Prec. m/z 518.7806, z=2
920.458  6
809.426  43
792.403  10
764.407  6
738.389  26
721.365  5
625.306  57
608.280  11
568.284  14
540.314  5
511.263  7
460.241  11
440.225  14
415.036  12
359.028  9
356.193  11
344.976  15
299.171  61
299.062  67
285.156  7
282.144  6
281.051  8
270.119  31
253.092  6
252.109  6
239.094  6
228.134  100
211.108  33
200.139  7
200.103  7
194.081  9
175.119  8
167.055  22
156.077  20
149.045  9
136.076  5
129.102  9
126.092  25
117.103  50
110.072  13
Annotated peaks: imm H (110.072); imm K(ac)-NH3 (126.092); y1 (156.077); internal-QA (200.103); a2 (200.139); b2-NH3 (211.108); b2 (228.134); y2-H2O (252.109); y2-NH3 (253.092); y2 (270.119); b3-NH3 (282.144); internal-K(ac)N (285.156); b3 (299.171); internal-AK(ac)N (356.193); y3 (440.225); y4 (511.263); y5 (568.284); y6-NH3 (608.280); y6 (625.306); y7-NH3 (721.365); y7 (738.389); y8-NH3 (792.403); y8 (809.426); y9-NH3 (920.458)
Top candidate: VQALGGAK(ac)NH, 0.99
Modifications: acetylation on K8; Theoretical neutral mass: 1035.5461 Da; Precursor error: +0.5 ppm; Share of listed intensity explained: 68%; From protein: methylmalonate-semialdehyde dehydrogenase (CoA acylating) (msdA, Q9L1J1); Location: 245-254; Protein's organism: Streptomyces coelicolor; Neutral mass: 1035.547 Da; Order taken from the database: V1-Q2

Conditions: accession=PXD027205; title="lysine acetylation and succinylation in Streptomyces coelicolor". organism=Streptomyces coelicolor. The sample: strain: M145; material: mycelium cells; medium: TSB with 50 mM glucose; time: log phase, 2 days. The peptides come from proteins digested with trypsin. MS instrument: Q Exactive HF-X | fragmentation: HCD.